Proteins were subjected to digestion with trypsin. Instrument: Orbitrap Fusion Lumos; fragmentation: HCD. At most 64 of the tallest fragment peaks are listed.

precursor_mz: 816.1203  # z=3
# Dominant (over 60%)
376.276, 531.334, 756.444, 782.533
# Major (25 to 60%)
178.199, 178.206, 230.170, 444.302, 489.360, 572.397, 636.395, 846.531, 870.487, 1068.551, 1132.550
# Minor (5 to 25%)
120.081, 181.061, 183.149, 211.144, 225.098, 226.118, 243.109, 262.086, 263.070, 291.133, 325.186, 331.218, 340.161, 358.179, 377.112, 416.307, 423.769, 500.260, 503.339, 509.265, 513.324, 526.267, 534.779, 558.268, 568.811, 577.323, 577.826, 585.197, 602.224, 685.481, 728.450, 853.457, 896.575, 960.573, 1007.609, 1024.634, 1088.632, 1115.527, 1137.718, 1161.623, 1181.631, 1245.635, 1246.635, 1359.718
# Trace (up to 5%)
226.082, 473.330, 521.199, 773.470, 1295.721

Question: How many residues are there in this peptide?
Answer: 17 residues.

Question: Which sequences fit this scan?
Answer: [TMT6plex]-TISPQNM[Oxidation]DILQNPLM[Oxidation]IK[TMT6plex], high, 99%

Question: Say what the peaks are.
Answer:
183.149,internal PL-CO
211.144,internal PL
226.118,internal PQ
230.170,cleaved tag
243.109,internal QN
262.086,internal NM[Oxidation]
263.070,internal M[Oxidation]D
325.186,internal NPL
331.218,b1
340.161,internal PQN
358.179,internal PLM[Oxidation]
376.276,y1
377.112,internal NM[Oxidation]D
416.307,a2
423.769,y5 2+
444.302,b2
489.360,y2
503.339,a3
513.324,b3-H2O
531.334,b3
572.397,y3-CH4SO
602.224,internal PQNM[Oxidation]D
636.395,y3
685.481,y4-CH4SO
728.450,a5
756.444,b5
782.533,y5-CH4SO
846.531,y5
853.457,b6-NH3
870.487,b6
896.575,y6-CH4SO
960.573,y6
1024.634,y7-CH4SO
1068.551,b8-CH4SO
1088.632,y7
1115.527,b8-NH3
1132.550,b8
1137.718,y8-CH4SO
1181.631,b9-CH4SO
1245.635,b9
1246.635,b9 13C